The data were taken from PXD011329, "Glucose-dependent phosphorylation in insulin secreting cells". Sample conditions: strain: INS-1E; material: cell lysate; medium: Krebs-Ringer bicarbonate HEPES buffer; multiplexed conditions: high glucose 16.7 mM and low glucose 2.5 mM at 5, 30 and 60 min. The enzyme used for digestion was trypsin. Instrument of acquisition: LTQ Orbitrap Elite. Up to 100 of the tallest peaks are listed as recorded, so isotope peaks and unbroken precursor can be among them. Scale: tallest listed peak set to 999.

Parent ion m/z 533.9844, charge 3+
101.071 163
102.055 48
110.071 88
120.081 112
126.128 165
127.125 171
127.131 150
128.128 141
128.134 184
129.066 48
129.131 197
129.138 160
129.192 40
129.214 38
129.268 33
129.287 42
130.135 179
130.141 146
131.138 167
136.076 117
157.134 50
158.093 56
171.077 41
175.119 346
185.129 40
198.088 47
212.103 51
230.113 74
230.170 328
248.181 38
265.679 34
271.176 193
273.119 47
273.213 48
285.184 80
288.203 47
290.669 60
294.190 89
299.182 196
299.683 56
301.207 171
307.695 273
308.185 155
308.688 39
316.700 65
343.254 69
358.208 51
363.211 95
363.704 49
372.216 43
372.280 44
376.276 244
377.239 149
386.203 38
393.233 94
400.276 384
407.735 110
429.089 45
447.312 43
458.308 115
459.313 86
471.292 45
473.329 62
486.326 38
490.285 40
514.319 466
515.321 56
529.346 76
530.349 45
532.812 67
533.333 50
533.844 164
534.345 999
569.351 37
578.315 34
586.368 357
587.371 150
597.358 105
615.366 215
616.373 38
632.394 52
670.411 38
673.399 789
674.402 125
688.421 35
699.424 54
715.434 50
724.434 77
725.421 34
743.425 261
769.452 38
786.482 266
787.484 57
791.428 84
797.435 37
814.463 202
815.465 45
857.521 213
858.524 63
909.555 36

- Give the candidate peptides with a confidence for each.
  [+229.1629]-AVNTQALSGAGILR
Confidence: 0.99

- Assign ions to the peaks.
  101.071 = imm(Q), 126.128 = reporter, 127.125 = reporter, 127.131 = reporter, 128.128 = reporter, 128.134 = reporter, 129.066 = GA internal, 129.131 = reporter, 129.138 = reporter, 130.135 = reporter, 130.141 = reporter, 131.138 = reporter, 157.134 = AL-CO internal, 158.093 = y1-NH3, 175.119 = y1, 185.129 = AL internal, 212.103 = TQ-H2O internal, 230.113 = TQ internal, 230.170 = cleaved tag, 271.176 = y2-NH3, 273.119 = SGAG internal, 273.213 = a1, 288.203 = y2, 301.207 = b1, 372.280 = a2, 400.276 = b2, 458.308 = y4, 486.326 = a3, 514.319 = b3, 515.321 = b3 iso1, 529.346 = y5, 530.349 = y5 iso1, 586.368 = y6, 587.371 = a4, 597.358 = b4-H2O, 615.366 = b4, 616.373 = b4 iso1, 673.399 = y7, 674.402 = y7 iso1, 715.434 = a5, 725.421 = b5-H2O, 743.425 = b5, 769.452 = y8-NH3, 786.482 = y8, 787.484 = y8 iso1, 797.435 = b6-NH3, 814.463 = b6, 815.465 = b6 iso1, 857.521 = y9, 858.524 = y9 iso1